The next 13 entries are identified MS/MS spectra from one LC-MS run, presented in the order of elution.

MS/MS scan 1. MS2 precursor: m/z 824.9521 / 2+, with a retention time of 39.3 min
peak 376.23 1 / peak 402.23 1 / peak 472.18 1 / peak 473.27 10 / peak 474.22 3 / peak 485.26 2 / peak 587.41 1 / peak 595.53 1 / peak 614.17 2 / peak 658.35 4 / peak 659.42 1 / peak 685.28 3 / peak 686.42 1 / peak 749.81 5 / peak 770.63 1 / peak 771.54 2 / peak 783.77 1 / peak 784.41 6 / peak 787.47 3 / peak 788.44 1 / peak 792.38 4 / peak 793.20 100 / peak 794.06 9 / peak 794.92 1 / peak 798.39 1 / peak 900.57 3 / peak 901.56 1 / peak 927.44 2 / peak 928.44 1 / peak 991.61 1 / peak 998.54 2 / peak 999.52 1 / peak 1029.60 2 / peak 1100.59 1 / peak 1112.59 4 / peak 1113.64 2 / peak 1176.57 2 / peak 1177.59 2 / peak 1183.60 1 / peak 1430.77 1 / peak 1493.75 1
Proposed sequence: (+229.16)-TAM(+15.99)AEIEANPK(+229.16)
Reliability: 90%
Elemental formula: C65[13C]8H123N15[15N]2O23S | Species: Pelagomonas calceolata
Matched peaks: 473.27 y2 | 474.22 y2 isotope | 587.41 y3 | 658.35 y4 | 659.42 y4 isotope | 787.47 y5 | 788.44 y5 isotope | 900.57 y6 | 901.56 y6 isotope | 1176.57 b9 | 1177.59 b9 isotope

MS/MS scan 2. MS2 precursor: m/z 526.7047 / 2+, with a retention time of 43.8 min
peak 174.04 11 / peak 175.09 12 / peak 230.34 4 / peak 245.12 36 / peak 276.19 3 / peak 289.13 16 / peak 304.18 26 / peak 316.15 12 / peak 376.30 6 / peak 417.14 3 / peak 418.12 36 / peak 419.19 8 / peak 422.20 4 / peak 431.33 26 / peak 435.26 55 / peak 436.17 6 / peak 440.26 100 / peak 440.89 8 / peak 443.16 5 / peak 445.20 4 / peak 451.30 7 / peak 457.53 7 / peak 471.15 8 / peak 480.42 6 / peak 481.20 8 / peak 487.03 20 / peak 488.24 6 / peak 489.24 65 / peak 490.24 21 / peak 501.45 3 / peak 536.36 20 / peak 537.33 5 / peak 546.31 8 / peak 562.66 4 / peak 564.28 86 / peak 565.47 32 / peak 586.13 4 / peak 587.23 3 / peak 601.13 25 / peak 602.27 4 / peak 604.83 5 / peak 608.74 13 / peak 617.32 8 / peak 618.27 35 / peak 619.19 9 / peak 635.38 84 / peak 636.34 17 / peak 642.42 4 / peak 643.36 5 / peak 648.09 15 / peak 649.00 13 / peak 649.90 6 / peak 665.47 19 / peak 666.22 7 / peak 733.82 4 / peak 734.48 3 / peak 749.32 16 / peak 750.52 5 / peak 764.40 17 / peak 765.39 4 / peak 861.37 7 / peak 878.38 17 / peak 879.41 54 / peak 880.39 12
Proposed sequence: (+42.01)-MDEAEMER
Reliability: 99%
Elemental formula: C40H65N11O18S2 | Species: Pelagomonas calceolata
Matched peaks: 174.04 b1 | 175.09 y1 | 289.13 b2 | 304.18 y2 | 418.12 b3 | 419.19 b3 isotope | 431.33 y7-H2O++ | 435.26 y3 | 436.17 y3 isotope | 440.26 y7++ | 471.15 b4-H2O | 489.24 b4 | 490.24 b4 isotope | 546.31 y4-H2O | 564.28 y4 | 565.47 y4 isotope | 617.32 y5-H2O | 618.27 b5 | 619.19 b5 isotope | 635.38 y5 | 636.34 y5 isotope | 749.32 b6 | 764.40 y6 | 765.39 y6 isotope | 861.37 y7-H2O | 878.38 b7 | 879.41 y7 | 880.39 y7 isotope

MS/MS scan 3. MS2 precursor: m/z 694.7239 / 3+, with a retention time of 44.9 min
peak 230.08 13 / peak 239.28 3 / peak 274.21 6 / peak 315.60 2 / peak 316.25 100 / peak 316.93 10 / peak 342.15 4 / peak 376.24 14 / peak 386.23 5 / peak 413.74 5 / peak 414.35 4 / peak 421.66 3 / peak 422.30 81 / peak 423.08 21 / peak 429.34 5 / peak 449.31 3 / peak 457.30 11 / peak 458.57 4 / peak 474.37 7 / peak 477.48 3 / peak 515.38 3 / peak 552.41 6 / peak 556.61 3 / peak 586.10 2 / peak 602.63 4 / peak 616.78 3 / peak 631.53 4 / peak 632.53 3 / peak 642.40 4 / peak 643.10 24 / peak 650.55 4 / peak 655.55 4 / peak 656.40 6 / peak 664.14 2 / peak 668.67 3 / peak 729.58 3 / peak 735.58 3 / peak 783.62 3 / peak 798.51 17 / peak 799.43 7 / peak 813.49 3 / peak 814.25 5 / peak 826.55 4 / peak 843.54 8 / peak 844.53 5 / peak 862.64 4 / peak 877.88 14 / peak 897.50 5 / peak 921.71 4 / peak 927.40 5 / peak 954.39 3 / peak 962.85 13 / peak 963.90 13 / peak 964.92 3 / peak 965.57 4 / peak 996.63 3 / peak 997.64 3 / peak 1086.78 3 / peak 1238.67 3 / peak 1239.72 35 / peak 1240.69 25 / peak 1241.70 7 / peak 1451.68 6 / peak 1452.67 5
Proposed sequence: (+229.16)-VGAPEDVVAGDPDVRK(+229.16)
Reliability: 99%
Elemental formula: C85[13C]8H154N22[15N]2O29
Matched peaks: 316.25 y3++ | 376.24 y1 | 386.23 b2 | 422.30 y5++ | 429.34 a3 | 457.30 b3 | 515.38 y2-NH3 | 631.53 y3 | 643.10 y10++ | 798.51 b6 | 799.43 b6 isotope | 813.49 y13++ | 826.55 y5-NH3 | 843.54 y5 | 844.53 y5 isotope | 877.88 y15++ | 897.50 b7 | 996.63 b8 | 1239.72 b11 | 1240.69 b11 isotope | 1451.68 b13 | 1452.67 b13 isotope

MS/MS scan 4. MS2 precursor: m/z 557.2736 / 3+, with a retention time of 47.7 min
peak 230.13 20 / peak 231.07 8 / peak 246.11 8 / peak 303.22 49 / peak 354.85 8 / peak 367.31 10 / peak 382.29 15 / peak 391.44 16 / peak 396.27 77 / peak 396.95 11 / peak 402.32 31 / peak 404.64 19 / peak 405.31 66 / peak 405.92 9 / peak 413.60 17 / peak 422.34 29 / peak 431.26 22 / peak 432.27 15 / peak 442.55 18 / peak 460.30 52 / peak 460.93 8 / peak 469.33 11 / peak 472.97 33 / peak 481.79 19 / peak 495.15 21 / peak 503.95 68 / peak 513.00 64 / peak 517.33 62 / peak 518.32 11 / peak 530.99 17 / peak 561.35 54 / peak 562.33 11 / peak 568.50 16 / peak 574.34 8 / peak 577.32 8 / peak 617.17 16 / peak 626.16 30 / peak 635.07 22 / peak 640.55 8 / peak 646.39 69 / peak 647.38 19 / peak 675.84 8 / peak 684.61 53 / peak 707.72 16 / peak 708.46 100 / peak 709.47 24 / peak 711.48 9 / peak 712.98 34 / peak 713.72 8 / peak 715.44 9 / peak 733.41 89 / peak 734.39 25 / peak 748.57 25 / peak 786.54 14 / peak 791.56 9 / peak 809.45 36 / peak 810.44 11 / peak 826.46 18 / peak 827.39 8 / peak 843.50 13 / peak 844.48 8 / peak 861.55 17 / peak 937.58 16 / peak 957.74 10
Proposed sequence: (+229.16)-MAEFTQSEDVGAR
Reliability: 99%
Elemental formula: C67[13C]4H113N18[15N]O25S
Matched peaks: 246.11 y2 | 303.22 y3 | 354.85 b4++ | 367.31 y7++ | 402.32 y4 | 431.26 y8++ | 460.30 b6-H2O++ | 469.33 b6++ | 481.79 y9++ | 503.95 b7-H2O++ | 513.00 b7++ | 517.33 y5 | 518.32 y5 isotope | 561.35 b3 | 562.33 b3 isotope | 568.50 b8-H2O++ | 577.32 b8++ | 635.07 b9++ | 646.39 y6 | 647.38 y6 isotope | 684.61 b10++ | 708.46 b4 | 709.47 b4 isotope | 712.98 b11++ | 733.41 y7 | 734.39 y7 isotope | 748.57 b12++ | 809.45 b5 | 810.44 b5 isotope | 861.55 y8 | 937.58 b6

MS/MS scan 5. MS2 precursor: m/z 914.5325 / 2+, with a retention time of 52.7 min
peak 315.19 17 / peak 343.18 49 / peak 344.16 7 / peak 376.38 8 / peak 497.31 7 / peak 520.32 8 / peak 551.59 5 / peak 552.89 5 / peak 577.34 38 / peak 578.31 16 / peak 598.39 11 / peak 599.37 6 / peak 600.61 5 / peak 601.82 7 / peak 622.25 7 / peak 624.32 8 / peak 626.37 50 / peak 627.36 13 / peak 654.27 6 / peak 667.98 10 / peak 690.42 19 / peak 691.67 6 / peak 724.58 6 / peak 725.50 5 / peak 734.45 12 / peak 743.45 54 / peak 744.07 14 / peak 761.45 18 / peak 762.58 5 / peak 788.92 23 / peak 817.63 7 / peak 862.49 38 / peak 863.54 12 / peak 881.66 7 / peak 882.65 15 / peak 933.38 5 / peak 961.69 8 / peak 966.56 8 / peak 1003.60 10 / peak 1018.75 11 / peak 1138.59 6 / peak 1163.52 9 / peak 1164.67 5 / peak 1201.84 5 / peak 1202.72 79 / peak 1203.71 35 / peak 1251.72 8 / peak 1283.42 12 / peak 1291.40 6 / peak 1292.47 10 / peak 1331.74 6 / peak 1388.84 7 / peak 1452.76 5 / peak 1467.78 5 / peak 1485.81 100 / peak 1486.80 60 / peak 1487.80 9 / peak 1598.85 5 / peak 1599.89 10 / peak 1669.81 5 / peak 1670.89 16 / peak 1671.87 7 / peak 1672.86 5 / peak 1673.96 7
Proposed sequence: (+229.16)-LPGEPSGVTALGGSK(+229.16)
Reliability: 99%
Elemental formula: C75[13C]8H140N18[15N]2O25 | Species: Pelagomonas calceolata
Matched peaks: 315.19 a1 | 343.18 b1 | 376.38 y1 | 497.31 b3 | 520.32 y3 | 577.34 y4 | 578.31 y4 isotope | 598.39 a4 | 601.82 y11++ | 626.37 b4 | 627.36 b4 isotope | 690.42 y5 | 734.45 y14-H2O++ | 743.45 y14++ or y6-H2O | 761.45 y6 | 762.58 y6 isotope | 862.49 y7 | 863.54 y7 isotope | 961.69 y8 | 966.56 b8 | 1018.75 y9 | 1138.59 b10 | 1202.72 y11 | 1203.71 y11 isotope | 1251.72 b11 | 1331.74 y12 | 1388.84 y13 | 1452.76 b14 | 1467.78 y14-H2O | 1485.81 y14 | 1486.80 y14 isotope

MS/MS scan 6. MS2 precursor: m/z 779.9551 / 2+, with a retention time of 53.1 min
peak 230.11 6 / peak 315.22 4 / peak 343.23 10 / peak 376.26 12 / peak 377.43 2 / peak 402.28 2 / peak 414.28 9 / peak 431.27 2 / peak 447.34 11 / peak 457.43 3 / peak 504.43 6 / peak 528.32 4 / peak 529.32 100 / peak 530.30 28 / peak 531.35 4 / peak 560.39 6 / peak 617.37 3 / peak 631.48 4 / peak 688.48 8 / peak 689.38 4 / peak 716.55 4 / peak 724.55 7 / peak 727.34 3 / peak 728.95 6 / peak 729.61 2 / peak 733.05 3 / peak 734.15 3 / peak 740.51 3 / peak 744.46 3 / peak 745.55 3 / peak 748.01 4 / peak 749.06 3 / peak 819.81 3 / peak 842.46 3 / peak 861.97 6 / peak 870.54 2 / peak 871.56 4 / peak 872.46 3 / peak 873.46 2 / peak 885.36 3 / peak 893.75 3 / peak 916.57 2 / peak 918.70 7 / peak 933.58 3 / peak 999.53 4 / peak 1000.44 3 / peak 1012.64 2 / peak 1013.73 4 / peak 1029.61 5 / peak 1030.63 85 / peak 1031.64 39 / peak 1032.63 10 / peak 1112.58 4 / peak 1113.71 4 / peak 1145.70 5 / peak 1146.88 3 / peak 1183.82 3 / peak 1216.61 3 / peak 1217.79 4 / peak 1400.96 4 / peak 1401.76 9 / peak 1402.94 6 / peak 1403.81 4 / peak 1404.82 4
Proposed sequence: (+229.16)-LADPNMGALAK(+229.16)
Reliability: 99%
Elemental formula: C63[13C]8H121N15[15N]2O19S | Species: Pelagomonas calceolata
Matched peaks: 315.22 a1 | 343.23 b1 | 376.26 y1 | 377.43 y1 isotope | 414.28 b2 | 447.34 y2 | 529.32 b3 | 530.30 b3 isotope | 560.39 y3 | 631.48 y4 | 688.48 y5 | 689.38 y5 isotope | 740.51 b5 | 871.56 b6 | 872.46 b6 isotope | 916.57 y7-NH3 | 933.58 y7 | 999.53 b8 | 1000.44 b8 isotope | 1012.64 y8-H2O | 1030.63 y8 | 1031.64 y8 isotope | 1112.58 b9 | 1145.70 y9 | 1146.88 y9 isotope | 1216.61 y10

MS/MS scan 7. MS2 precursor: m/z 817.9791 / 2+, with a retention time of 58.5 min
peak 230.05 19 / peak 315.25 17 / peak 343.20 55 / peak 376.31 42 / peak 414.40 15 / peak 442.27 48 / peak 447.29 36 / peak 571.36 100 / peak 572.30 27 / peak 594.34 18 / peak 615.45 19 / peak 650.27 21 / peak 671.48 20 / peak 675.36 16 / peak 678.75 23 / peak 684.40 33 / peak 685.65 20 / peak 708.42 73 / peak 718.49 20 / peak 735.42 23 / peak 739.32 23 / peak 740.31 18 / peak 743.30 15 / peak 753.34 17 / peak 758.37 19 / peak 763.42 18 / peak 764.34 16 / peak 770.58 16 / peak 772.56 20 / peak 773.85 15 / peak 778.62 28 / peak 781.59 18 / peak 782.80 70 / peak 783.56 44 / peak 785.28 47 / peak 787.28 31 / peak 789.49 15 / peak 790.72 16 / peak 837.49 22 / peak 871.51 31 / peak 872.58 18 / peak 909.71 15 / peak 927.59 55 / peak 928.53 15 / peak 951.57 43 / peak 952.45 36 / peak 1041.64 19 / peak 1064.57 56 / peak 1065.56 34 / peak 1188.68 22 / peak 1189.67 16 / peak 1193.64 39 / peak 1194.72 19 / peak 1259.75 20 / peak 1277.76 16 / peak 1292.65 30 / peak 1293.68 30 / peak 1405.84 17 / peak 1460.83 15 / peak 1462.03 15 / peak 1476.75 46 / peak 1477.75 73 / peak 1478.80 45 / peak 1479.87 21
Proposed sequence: (+229.16)-LVELNENFAK(+229.16)
Reliability: 99%
Elemental formula: C69[13C]8H125N15[15N]2O21 | Species: Pelagomonas calceolata
Matched peaks: 315.25 a1 | 343.20 b1 | 376.31 y1 | 414.40 a2 | 442.27 b2 | 447.29 y2 | 571.36 b3 | 572.30 b3 isotope | 594.34 y3 | 684.40 b4 | 708.42 y4 | 837.49 y5 | 927.59 b6 | 928.53 b6 isotope | 951.57 y6 | 1041.64 b7 | 1064.57 y7 | 1065.56 y7 isotope | 1188.68 b8 | 1189.67 b8 isotope | 1193.64 y8 | 1194.72 y8 isotope | 1259.75 b9 | 1292.65 y9 | 1293.68 y9 isotope

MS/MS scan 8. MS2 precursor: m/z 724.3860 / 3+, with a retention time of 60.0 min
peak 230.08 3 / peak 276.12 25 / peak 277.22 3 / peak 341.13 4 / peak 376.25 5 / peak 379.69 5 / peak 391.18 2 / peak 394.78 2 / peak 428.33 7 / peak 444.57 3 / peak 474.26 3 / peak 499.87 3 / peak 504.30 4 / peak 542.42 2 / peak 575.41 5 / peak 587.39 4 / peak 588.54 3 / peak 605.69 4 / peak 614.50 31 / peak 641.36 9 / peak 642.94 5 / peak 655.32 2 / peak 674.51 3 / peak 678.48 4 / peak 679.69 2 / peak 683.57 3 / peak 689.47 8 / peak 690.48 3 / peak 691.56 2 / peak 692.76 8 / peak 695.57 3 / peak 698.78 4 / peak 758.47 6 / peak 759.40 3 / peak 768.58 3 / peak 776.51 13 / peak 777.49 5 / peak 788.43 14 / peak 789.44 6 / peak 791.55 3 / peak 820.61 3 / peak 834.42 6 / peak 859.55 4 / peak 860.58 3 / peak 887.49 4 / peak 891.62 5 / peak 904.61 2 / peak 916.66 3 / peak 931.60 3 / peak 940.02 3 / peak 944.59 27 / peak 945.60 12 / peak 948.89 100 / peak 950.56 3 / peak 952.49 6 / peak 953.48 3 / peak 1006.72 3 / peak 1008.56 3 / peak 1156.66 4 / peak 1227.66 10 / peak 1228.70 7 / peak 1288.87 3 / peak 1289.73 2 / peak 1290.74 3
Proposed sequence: (+229.16)-VVFNSPAPDQVFHLDTR
Reliability: 99%
Elemental formula: C96[13C]4H152N25[15N]O28 | Species: Pelagomonas calceolata
Matched peaks: 276.12 y2 | 391.18 y3 | 394.78 y6++ | 428.33 b2 | 504.30 y4 | 575.41 b3 | 614.50 y10++ | 641.36 y5 | 642.94 b10++ | 689.47 b4 | 690.48 b4 isotope | 692.76 b11++ | 758.47 b5-H2O | 759.40 b5-H2O isotope | 776.51 b5 | 777.49 b5 isotope | 788.43 y6 | 789.44 y6 isotope | 834.42 b13++ | 887.49 y7 | 944.59 b7 | 945.60 b7 isotope | 948.89 b15++ | 1156.66 b9 | 1227.66 y10 | 1228.70 y10 isotope

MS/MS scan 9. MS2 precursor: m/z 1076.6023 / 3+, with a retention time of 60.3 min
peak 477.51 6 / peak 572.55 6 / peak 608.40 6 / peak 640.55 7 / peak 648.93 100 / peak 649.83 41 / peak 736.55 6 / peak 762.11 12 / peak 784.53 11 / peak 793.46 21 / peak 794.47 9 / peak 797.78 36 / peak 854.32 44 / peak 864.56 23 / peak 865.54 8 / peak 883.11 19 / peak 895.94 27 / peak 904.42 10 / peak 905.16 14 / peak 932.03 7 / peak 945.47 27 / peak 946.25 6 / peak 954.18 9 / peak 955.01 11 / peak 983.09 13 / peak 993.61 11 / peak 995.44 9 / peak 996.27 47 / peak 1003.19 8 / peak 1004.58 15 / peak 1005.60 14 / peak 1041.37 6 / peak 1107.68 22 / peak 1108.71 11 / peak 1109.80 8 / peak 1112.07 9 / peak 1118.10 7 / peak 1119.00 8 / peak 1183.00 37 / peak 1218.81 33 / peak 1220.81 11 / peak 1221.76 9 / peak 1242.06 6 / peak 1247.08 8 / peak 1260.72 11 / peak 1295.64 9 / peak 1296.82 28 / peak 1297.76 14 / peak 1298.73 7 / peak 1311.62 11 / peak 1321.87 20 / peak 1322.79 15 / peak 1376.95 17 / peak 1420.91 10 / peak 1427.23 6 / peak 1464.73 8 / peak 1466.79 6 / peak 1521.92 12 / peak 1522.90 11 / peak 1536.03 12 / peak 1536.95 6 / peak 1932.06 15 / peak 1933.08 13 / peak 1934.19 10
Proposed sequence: (+229.16)-APAK(+229.16)LQNDPEAITVTLNEAGQMTK(+229.16)
Reliability: 99%
Elemental formula: C132[13C]12H242N33[15N]3O44S | Species: Pelagomonas calceolata
Matched peaks: 477.51 y2 | 608.40 y3 | 648.93 b8++ | 736.55 y4 | 793.46 y5 | 794.47 y5 isotope | 797.78 b11++ | 854.32 b12++ | 864.56 y6 | 865.54 y6 isotope | 904.42 b13++ | 954.18 b14++ | 993.61 y7 | 1004.58 b15++ | 1107.68 y8 | 1108.71 y8 isotope | 1118.10 b17++ | 1183.00 b18++ | 1220.81 y9 | 1221.76 y9 isotope | 1247.08 b20++ | 1296.82 b8 | 1297.76 b8 isotope | 1321.87 y10 | 1322.79 y10 isotope | 1420.91 y11 | 1427.23 b23++ | 1464.73 y23++ | 1521.92 y12 | 1932.06 y16 | 1933.08 y16 isotope

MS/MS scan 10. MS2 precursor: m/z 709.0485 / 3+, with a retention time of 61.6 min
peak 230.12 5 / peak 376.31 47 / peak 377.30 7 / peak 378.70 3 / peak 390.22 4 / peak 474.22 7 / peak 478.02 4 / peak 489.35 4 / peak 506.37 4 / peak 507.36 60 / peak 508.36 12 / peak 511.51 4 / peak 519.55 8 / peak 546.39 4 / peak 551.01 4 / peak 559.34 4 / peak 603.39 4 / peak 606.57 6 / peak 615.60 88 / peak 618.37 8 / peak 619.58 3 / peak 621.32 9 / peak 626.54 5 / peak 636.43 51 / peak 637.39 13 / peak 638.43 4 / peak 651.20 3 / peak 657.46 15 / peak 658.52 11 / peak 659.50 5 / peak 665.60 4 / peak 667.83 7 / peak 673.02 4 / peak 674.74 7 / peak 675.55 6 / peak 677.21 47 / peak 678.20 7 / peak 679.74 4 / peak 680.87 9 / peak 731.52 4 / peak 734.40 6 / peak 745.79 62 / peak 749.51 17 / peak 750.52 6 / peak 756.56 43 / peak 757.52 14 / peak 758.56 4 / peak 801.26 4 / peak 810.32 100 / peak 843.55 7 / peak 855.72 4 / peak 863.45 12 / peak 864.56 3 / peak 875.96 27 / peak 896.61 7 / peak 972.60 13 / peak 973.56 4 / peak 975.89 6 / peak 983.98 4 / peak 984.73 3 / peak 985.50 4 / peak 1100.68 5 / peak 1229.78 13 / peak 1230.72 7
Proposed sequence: (+229.16)-QEGIVSEQEFLEMK(+229.16)
Reliability: 99%
Elemental formula: C88[13C]8H155N19[15N]2O30S | Species: Pelagomonas calceolata
Matched peaks: 376.31 y1 | 377.30 y1 isotope | 489.35 y2-H2O | 507.36 y2 | 508.36 y2 isotope | 551.01 b8++ | 615.60 b9++ | 618.37 y3-H2O | 636.43 y3 | 637.39 y3 isotope | 657.46 b4 | 731.52 y4-H2O | 745.79 b11++ | 749.51 y4 | 750.52 y4 isotope | 756.56 b5 | 757.52 b5 isotope | 810.32 b12++ | 843.55 b6 | 896.61 y5 | 972.60 b7 | 973.56 b7 isotope | 1100.68 b8 | 1229.78 b9 | 1230.72 b9 isotope

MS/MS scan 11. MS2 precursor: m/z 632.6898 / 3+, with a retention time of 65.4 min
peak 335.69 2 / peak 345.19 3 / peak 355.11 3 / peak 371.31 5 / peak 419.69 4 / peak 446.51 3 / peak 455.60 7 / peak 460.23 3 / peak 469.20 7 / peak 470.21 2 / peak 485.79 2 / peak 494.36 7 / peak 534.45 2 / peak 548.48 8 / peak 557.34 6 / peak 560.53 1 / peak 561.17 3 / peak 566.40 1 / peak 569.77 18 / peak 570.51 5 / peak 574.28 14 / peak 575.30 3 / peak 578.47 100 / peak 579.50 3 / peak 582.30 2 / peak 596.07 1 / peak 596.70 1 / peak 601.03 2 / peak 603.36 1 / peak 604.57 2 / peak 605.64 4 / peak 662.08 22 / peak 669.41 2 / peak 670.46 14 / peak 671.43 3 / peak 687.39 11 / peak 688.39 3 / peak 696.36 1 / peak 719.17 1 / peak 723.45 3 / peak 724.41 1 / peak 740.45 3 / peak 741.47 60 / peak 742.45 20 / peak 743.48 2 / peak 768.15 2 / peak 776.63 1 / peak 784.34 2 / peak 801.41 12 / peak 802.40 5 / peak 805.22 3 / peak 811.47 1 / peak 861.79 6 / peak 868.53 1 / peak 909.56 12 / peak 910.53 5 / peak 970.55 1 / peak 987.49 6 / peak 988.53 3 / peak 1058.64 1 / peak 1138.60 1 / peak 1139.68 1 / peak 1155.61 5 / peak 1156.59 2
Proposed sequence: (+229.16)-VVEIAPAWNLNDGLR
Reliability: 99%
Elemental formula: C83[13C]4H139N22[15N]O24 | Species: Pelagomonas calceolata
Matched peaks: 345.19 y3 | 460.23 y4 | 494.36 y8++ | 548.48 b8++ | 557.34 b3 | 569.77 y10-NH3++ or y10-H2O++ | 574.28 y5 | 575.30 y5 isotope | 578.47 y10++ | 662.08 b10++ | 670.46 b4 or y12++ | 687.39 y6 | 688.39 y6 isotope | 723.45 b5-H2O | 724.41 b5-H2O isotope | 741.47 b5 | 742.45 b5 isotope | 801.41 y7 | 802.40 y7 isotope | 909.56 b7 | 910.53 b7 isotope | 987.49 y8 | 988.53 y8 isotope | 1155.61 y10 | 1156.59 y10 isotope

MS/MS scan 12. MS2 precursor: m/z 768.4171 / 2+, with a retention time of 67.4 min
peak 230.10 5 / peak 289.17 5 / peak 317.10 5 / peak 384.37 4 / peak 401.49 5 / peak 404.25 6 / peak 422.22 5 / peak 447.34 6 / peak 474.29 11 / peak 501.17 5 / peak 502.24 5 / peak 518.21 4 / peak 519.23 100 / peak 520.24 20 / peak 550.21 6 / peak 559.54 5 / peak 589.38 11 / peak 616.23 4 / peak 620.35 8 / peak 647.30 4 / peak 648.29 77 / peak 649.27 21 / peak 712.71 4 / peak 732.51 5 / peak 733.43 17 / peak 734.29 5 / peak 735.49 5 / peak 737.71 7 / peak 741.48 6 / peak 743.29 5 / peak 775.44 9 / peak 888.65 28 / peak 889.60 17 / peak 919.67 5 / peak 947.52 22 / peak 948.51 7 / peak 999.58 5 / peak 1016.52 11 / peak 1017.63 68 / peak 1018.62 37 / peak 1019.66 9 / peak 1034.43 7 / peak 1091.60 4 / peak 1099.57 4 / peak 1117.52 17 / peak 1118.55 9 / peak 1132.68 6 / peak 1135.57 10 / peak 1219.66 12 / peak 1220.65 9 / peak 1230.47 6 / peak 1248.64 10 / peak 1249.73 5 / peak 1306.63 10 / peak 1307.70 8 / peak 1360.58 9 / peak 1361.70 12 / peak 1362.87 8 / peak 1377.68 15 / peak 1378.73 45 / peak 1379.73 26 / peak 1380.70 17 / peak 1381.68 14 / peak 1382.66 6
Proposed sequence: (+229.16)-SSDELWSTLLR
Reliability: 99%
Elemental formula: C65[13C]4H111N16[15N]O22 | Species: Pelagomonas calceolata
Matched peaks: 289.17 a1 | 317.10 b1 | 384.37 y3-NH3 | 401.49 y3 | 404.25 b2 | 501.17 b3-H2O | 519.23 b3 | 520.24 b3 isotope | 589.38 y5 | 620.35 a4 | 648.29 b4 | 649.27 b4 isotope | 733.43 a5 | 775.44 y6 | 888.65 y7 | 889.60 y7 isotope | 947.52 b6 | 948.51 b6 isotope | 999.58 y8-H2O | 1016.52 b7-H2O | 1017.63 y8 | 1018.62 y8 isotope | 1034.43 b7 | 1117.52 b8-H2O | 1118.55 b8-H2O isotope | 1132.68 y9 | 1135.57 b8 | 1219.66 y10 | 1220.65 y10 isotope | 1248.64 b9 | 1249.73 b9 isotope | 1361.70 b10 | 1362.87 b10 isotope

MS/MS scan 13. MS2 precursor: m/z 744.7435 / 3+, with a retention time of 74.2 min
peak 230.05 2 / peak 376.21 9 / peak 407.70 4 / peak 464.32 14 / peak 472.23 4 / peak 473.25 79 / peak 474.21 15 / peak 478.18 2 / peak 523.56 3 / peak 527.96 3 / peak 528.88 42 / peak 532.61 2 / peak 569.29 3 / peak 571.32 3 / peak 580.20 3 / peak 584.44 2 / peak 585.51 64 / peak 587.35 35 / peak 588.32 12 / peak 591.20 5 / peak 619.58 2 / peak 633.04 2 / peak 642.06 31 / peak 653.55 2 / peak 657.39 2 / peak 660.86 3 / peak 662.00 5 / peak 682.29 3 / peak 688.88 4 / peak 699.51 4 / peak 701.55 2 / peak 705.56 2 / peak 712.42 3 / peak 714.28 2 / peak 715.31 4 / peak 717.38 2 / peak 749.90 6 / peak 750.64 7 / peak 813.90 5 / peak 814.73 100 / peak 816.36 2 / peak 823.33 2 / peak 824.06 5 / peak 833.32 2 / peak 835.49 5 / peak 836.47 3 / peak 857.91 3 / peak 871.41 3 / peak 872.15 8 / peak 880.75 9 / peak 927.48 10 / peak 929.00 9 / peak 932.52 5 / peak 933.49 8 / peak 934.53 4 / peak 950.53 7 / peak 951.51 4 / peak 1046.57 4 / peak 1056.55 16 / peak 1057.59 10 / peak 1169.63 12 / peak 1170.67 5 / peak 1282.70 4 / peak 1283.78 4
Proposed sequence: (+229.16)-ASPDDVIEILDTFNPK(+229.16)
Reliability: 99%
Elemental formula: C95[13C]8H164N20[15N]2O32
Matched peaks: 376.21 y1 | 464.32 b7++ | 473.25 y2 | 474.21 y2 isotope | 528.88 b8++ | 585.51 b9++ | 587.35 y3 | 588.32 y3 isotope | 642.06 b10++ | 653.55 y9++ | 699.51 b11++ | 715.31 b5 | 717.38 y4-NH3 | 749.90 b12++ | 814.73 b13-H2O++ | 835.49 y5 | 836.47 y5 isotope | 871.41 b14-H2O++ | 880.75 b14++ | 927.48 b7 | 929.00 b15++ | 932.52 y6-H2O | 933.49 y6-NH3 | 934.53 y6-NH3 isotope | 950.53 y6 | 951.51 y6 isotope | 1046.57 y7-NH3 | 1056.55 b8 | 1057.59 b8 isotope | 1169.63 b9 | 1170.67 b9 isotope | 1282.70 b10 | 1283.78 b10 isotope

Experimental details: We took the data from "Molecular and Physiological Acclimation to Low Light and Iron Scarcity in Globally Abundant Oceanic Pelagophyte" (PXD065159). The material is from Pelagomonas calceolata. The study examines how the marine pelagophyte Pelagomonas calceolata acclimates to combined iron and light limitation. Cultures grown at high or low light and iron replete, deplete, or iron-resupplied were sampled at day and night for TMT-labelled proteomics, pooled into five TMT 10-plex sets with internal reference channels and fractionated by high-pH chromatography. The sample: strain: CCMP1756; material: cells; medium: Aquil synthetic seawater; mixed conditions: iron replete, deplete and resupply at high and low light, day and night, plus pooled reference; fraction: 3. Cleaved with trypsin. The spectra come from LTQ Orbitrap Velos, and fragmentation was by CID. MS2 resolution: low (0.5 m/z tolerance).